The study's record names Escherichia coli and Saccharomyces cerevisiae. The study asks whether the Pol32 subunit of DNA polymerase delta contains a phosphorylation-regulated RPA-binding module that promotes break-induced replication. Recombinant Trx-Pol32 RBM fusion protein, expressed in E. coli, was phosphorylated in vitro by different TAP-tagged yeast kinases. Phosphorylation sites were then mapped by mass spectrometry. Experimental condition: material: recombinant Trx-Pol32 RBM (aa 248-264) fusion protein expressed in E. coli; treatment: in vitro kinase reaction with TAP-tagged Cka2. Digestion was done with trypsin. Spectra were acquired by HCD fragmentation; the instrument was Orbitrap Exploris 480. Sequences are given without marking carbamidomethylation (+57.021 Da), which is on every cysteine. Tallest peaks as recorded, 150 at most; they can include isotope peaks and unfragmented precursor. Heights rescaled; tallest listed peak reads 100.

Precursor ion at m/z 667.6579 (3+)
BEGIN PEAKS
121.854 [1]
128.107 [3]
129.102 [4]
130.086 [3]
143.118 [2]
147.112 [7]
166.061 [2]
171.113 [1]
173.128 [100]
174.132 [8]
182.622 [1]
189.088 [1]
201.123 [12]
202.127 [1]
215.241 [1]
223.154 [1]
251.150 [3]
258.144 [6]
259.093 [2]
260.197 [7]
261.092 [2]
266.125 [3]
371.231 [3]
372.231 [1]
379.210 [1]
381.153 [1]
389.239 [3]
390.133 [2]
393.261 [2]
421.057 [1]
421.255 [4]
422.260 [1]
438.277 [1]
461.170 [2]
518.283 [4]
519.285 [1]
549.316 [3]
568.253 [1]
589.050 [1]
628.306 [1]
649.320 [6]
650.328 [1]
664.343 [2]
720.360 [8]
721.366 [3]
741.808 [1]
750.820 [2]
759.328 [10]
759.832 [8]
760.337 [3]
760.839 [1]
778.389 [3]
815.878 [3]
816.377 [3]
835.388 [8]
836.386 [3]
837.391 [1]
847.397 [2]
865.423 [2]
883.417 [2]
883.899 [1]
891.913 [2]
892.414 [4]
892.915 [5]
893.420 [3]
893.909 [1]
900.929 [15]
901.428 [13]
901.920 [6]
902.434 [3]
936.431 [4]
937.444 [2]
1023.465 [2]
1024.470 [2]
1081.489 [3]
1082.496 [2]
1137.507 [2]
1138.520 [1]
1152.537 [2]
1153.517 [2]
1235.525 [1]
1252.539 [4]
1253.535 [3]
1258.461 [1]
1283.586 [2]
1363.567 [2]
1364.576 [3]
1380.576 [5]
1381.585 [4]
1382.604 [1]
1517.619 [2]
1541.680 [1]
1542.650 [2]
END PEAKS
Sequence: SIGLIHQDNSTDAMEEIK
Est. probability: 0.99
Also possible: n/a
Chemical formula: C83H137N23O32S
Explained intensity: 84%
Backbone bonds with an ion: 16 of 17
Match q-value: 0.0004
Protein match: ATP-dependent Clp protease ATP-binding subunit ClpA (clpA, P0ABI1)
Neutral mass: 1999.952 Da
Order not shown by the fragments: S1-I2
Fragment ions: y1-18 at 129.102 | y1-17 at 130.086 | internal IG-28 at 143.118 | y1 at 147.112 | internal IG at 171.113 | a2 at 173.128 | a2 13C at 174.132 | internal ST at 189.088 | b2 at 201.123 | b2 13C at 202.127 | internal IH-28 at 223.154 | internal IH at 251.150 | b3 at 258.144 | internal EE at 259.093 | y2 at 260.197 | internal ME at 261.092 | internal HQ at 266.125 | b4 at 371.231 | b4 13C at 372.231 | internal IHQ at 379.210 | internal HQD at 381.153 | y3 at 389.239 | internal MEE at 390.133 | internal GLIH at 421.255 | internal GLIH 13C at 422.260 | internal AMEE at 461.170 | y4 at 518.283 | y4 13C at 519.285 | y5 at 649.320 | y5 13C at 650.328 | y6 at 720.360 | y6 13C at 721.366 | y13-17(2+) at 750.820 | y13(2+) at 759.328 | y13(2+) 13C at 759.832 | y13(2+) 13C2 at 760.337 | y13(2+) 13C3 at 760.839 | y14(2+) at 815.878 | y14(2+) 13C at 816.377 | y7 at 835.388 | y7 13C at 836.386 | y7 13C2 at 837.391 | y16-18(2+) at 891.913 | y16-17(2+) at 892.414 | y16-17(2+) 13C at 892.915 | y16-17(2+) 13C2 at 893.420 | y16(2+) at 900.929 | y16(2+) 13C at 901.428 | y8 at 936.431 | y9 at 1023.465 | y9 13C at 1024.470 | y10 at 1137.507 | y10 13C at 1138.520 | y11-17 at 1235.525 | y11 at 1252.539 | y11 13C at 1253.535 | y12-17 at 1363.567 | y12-17 13C at 1364.576 | y12 at 1380.576 | y12 13C at 1381.585